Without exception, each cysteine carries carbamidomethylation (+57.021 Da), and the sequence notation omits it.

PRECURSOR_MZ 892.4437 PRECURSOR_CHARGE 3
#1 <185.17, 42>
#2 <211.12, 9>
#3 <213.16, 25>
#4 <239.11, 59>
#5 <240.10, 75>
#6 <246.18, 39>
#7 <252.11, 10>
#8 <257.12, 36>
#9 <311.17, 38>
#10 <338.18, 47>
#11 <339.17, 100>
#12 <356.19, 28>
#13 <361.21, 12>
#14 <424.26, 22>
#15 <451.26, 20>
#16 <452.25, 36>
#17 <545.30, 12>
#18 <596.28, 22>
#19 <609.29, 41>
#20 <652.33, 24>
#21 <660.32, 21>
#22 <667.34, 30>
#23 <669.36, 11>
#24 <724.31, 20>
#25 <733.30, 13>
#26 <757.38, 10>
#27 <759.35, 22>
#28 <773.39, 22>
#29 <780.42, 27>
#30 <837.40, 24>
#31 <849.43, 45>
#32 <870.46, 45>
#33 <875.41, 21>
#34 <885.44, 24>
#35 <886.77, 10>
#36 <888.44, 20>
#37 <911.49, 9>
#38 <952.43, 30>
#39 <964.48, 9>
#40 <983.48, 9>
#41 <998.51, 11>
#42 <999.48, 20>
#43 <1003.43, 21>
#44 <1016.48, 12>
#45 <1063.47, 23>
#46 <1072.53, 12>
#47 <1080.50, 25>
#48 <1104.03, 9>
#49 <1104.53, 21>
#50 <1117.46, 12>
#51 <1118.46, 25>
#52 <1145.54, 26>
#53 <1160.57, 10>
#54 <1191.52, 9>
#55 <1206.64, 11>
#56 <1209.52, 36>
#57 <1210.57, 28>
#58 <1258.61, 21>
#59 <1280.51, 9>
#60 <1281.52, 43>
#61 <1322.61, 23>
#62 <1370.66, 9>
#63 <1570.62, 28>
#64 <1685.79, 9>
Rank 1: QQVISEIKGNQQLEQDLDTM[+15.9949]DVK
Est. probability: 0.99
Molecular formula: C111H187N31O43S; Calculated monoisotopic mass: 2674.3120 Da; Mass error: -1.0 ppm; Intensity explained: 58%; Bonds covered: 12 of 22; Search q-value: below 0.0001; Protein's organism: Dreissena polymorpha; Precursor neutral mass: 2674.309 Da; Residues the ladder does not order: S5-K8, G9-Q12, E14-Q15, T19-M20, V22-K23
Annotated peaks:
#1 <185.17, 42> int VI-CO
#2 <211.12, 9> ?
#3 <213.16, 25> int VI
#4 <239.11, 59> b(2)-H2O
#5 <240.10, 75> b(2)-NH3
#6 <246.18, 39> y(2)
#7 <252.11, 10> ?
#8 <257.12, 36> b(2)
#9 <311.17, 38> ?
#10 <338.18, 47> b(3)-H2O
#11 <339.17, 100> b(3)-NH3
#12 <356.19, 28> b(3)
#13 <361.21, 12> y(3)
#14 <424.26, 22> ?
#15 <451.26, 20> b(4)-H2O
#16 <452.25, 36> b(4)-NH3
#17 <545.30, 12> y(5)-CH4SO
#18 <596.28, 22> ?
#19 <609.29, 41> y(5)
#20 <652.33, 24> ?
#21 <660.32, 21> y(6)-CH4SO
#22 <667.34, 30> b(6)-H2O
#23 <669.36, 11> ?
#24 <724.31, 20> y(6)
#25 <733.30, 13> ?
#26 <757.38, 10> ?
#27 <759.35, 22> ?
#28 <773.39, 22> ?
#29 <780.42, 27> b(7)-H2O
#30 <837.40, 24> y(7)
#31 <849.43, 45> ?
#32 <870.46, 45> ?
#33 <875.41, 21> y(15) 2+
#34 <885.44, 24> ?
#35 <886.77, 10> prec-NH3 3+
#36 <888.44, 20> ?
#37 <911.49, 9> ?
#38 <952.43, 30> y(8)
#39 <964.48, 9> ?
#40 <983.48, 9> ?
#41 <998.51, 11> ?
#42 <999.48, 20> ?
#43 <1003.43, 21> ?
#44 <1016.48, 12> ?
#45 <1063.47, 23> ?
#46 <1072.53, 12> ?
#47 <1080.50, 25> ?
#48 <1104.03, 9> y(19) 2+
#49 <1104.53, 21> y(19) 2+ iso1
#50 <1117.46, 12> ?
#51 <1118.46, 25> ?
#52 <1145.54, 26> y(10)-CH4SO
#53 <1160.57, 10> y(20) 2+
#54 <1191.52, 9> y(10)-H2O
#55 <1206.64, 11> ?
#56 <1209.52, 36> y(10)
#57 <1210.57, 28> ?
#58 <1258.61, 21> y(11)-CH4SO
#59 <1280.51, 9> ?
#60 <1281.52, 43> ?
#61 <1322.61, 23> y(11)
#62 <1370.66, 9> ?
#63 <1570.62, 28> ?
#64 <1685.79, 9> ?

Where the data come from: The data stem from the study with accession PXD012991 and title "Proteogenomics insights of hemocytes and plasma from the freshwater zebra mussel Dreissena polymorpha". Organism(s): Dreissena polymorpha. The protease here was trypsin. These spectra were measured on Q Exactive.